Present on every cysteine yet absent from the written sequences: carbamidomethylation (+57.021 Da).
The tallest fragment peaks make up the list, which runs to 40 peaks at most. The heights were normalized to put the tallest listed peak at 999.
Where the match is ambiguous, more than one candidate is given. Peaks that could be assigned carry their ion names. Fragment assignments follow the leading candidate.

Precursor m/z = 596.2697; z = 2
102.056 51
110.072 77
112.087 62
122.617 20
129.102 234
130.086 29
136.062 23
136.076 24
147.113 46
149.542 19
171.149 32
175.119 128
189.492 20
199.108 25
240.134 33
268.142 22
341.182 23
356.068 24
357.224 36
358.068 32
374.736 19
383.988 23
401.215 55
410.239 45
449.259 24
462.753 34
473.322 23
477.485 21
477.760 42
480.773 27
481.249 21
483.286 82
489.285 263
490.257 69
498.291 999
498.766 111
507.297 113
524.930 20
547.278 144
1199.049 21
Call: unassigned

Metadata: organism=Homo sapiens. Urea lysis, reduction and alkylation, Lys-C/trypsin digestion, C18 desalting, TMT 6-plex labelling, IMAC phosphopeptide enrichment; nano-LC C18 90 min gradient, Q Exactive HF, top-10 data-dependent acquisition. Experimental condition: material: cultured cells (cell line). These spectra were measured on Q Exactive HF.